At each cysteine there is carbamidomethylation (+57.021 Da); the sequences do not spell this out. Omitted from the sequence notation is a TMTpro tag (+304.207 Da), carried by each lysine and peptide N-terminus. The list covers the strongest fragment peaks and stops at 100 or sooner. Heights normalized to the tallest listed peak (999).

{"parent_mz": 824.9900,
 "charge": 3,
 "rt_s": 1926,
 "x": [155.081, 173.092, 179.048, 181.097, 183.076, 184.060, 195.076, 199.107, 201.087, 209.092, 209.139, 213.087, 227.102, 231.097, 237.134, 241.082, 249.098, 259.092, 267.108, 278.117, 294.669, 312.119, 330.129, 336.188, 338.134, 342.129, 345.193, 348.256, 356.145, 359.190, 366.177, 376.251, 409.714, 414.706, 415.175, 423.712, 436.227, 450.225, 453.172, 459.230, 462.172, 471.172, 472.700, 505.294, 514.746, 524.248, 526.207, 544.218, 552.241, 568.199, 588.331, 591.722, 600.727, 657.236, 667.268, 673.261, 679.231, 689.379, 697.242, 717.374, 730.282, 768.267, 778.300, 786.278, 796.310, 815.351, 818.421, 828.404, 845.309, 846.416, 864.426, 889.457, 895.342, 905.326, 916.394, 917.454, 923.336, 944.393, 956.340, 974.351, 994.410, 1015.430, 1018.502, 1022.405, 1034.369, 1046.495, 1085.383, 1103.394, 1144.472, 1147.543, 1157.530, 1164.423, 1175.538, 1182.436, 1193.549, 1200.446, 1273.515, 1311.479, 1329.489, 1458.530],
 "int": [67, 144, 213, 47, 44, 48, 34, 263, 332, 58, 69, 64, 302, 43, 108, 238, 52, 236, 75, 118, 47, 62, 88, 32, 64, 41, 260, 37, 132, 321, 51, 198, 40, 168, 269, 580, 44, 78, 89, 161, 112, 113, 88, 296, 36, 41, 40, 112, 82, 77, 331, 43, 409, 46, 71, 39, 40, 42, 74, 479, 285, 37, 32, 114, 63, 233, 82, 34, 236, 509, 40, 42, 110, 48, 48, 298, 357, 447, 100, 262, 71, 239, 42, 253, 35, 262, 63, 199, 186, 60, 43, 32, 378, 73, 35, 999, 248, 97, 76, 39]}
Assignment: AET[Phospho]EEAEEPEEDGEEHVC
Certainty: 0.99
Other candidates: none
Precursor mass error: -0.1 ppm
Explained intensity: 71%
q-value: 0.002
Species: Homo sapiens
Neutral mass: 2471.948 Da
Peak assignments: 1200.446 y10 | 846.416 b5-H3PO4 | 717.374 b4-H3PO4 | 944.393 b5 | 600.727 y10++ | 1175.538 b8-H3PO4 | 201.087 int(EA) | 588.331 b3-H3PO4 | 227.102 int(EP) | 917.454 b6-H3PO4 | 505.294 b2 | 730.282 y6 | 415.175 y3 | 199.107 int(EP-CO) | 974.351 y8 | 1046.495 b7-H3PO4 | 1273.515 b8 | 1015.430 b6 | 241.082 int(EE-H2O) | 259.092 int(EE) | 845.309 y7 | 815.351 b4 | 179.048 y1 | 1103.394 y9 | 376.251 b1 | 1144.472 b7 | 173.092 int(EA-CO) | 356.145 int(EEP) | 278.117 y2 | 471.172 int(PEED) | 544.218 y4 | 237.134 int(HV) | 956.340 y8-H2O | 1311.479 y11-H2O | 453.172 int(GEEH) | 330.129 int(EEA) | 1329.489 y11 | 267.108 int(EH) | 1182.436 y10-H2O | 209.139 int(HV-CO) | 338.134 int(EEP-H2O) | 1085.383 y9-H2O | 312.119 int(EEA-H2O) | 209.092 int(EP-H2O) | 249.098 int(EH-H2O) | 366.177 int(EHV) | 916.394 a5 | 657.236 int(PEEDGE) | 183.076 int(EA-H2O) | 591.722 y10-H2O++ | 231.097 int(EE-CO) | 526.207 y4-H2O | 673.261 y5 | 1458.530 y12 | 348.256 a1

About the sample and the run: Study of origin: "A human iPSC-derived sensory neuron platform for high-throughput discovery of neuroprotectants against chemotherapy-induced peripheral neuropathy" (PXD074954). Species of origin: Homo sapiens. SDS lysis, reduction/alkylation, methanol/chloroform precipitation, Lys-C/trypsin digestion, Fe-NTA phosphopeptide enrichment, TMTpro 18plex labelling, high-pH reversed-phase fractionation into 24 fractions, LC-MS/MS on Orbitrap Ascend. The sample: run type: fraction series; extract: Fe-NTA phosphopeptide enrichment; fraction: 13. Proteolytic enzyme: trypsin. Instrument: Orbitrap Ascend (fragmentation by HCD).